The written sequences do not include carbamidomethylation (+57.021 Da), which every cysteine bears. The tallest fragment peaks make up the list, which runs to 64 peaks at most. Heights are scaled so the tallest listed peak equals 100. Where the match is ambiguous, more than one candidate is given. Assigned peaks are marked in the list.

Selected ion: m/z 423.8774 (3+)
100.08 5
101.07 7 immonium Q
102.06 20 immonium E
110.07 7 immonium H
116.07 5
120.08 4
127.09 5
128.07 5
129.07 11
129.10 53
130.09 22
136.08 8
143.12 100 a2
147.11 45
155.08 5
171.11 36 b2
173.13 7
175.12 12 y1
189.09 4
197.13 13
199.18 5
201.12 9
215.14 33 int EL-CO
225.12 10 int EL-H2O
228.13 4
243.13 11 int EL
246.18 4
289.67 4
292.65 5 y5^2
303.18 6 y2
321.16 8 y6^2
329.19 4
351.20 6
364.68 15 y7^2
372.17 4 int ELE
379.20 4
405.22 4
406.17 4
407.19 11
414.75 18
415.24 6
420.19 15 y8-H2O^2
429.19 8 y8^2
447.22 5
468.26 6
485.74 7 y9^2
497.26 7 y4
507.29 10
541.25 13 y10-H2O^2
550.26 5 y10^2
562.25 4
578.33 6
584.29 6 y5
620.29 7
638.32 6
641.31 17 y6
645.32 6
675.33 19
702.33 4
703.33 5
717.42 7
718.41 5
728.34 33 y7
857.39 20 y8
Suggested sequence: AVELESGSGHQR (99%)
Precursor mass error: -0.4 ppm
Explained intensity: 53%
Cleavages seen: 9 of 11
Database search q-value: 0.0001
Observed mass: 1268.610 Da
Residues the ladder does not order: A1-V2, G9-H10

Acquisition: The analysed material came from Marchantia polymorpha. Sample conditions: run type: fraction series; material: thallus with rhizoids; pooled conditions: Tak-1, Tak-2, Mpfer-1, Mpmri-1; extract: strong cation exchange fractionation; fraction: SCX fraction 7. For digestion, trypsin was used. Instrument used: Q Exactive Plus. Fragmentation used: HCD.